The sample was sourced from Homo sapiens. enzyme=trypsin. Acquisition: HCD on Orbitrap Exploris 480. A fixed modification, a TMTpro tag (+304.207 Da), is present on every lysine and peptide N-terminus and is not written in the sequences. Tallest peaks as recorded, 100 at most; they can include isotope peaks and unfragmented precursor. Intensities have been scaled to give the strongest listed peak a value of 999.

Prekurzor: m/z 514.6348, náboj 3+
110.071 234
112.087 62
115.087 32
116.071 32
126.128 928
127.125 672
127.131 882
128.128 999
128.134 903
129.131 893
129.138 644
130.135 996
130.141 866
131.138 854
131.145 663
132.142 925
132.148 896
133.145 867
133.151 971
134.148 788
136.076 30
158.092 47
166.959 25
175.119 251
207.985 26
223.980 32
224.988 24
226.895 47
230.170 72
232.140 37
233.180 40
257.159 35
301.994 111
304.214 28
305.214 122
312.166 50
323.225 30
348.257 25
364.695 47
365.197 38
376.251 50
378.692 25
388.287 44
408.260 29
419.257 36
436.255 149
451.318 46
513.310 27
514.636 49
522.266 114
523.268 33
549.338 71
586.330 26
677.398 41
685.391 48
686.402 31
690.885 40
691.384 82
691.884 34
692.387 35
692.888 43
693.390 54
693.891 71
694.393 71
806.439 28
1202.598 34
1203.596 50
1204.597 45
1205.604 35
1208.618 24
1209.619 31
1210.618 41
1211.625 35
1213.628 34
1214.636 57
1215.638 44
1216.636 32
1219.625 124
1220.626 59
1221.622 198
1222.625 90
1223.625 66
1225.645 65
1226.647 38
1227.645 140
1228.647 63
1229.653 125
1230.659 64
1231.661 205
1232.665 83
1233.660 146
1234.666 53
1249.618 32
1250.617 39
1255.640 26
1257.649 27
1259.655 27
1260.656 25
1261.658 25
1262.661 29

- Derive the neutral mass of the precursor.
  1540.883 Da, found by subtracting 1.00728 from the m/z and multiplying the difference by 3.

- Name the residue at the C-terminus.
  R (arginine).

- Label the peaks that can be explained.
  imm R-NH3 at 112.09, reporter ion at 126.13, reporter ion at 127.13, reporter ion at 127.13, reporter ion at 128.13, reporter ion at 128.13, reporter ion at 129.13, reporter ion at 129.14, reporter ion at 130.14, reporter ion at 130.14, reporter ion at 131.14, reporter ion at 131.15, reporter ion at 132.14, reporter ion at 132.15, reporter ion at 133.15, reporter ion at 133.15, reporter ion at 134.15, y1-NH3 at 158.09, y1 at 175.12, y2^2 at 304.21, cleaved tag at 305.21, a1 at 408.26, b1 at 436.26, precursor^3 at 514.64, b2 at 549.34, b3 at 677.40, b4 at 806.44

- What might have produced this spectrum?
  MLQEEKR
Confidence: secure, 99%
Competing matches: -

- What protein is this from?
  Mitochondrial potassium channel (CCDC51, Q96ER9), residues 157 to 163.

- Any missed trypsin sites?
  1 skipped, after K6.

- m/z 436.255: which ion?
  Assignment for m/z 436.255: b1, i.e. the first residue (M), charge 1+.

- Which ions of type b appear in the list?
  b1, b2, b3 and b4.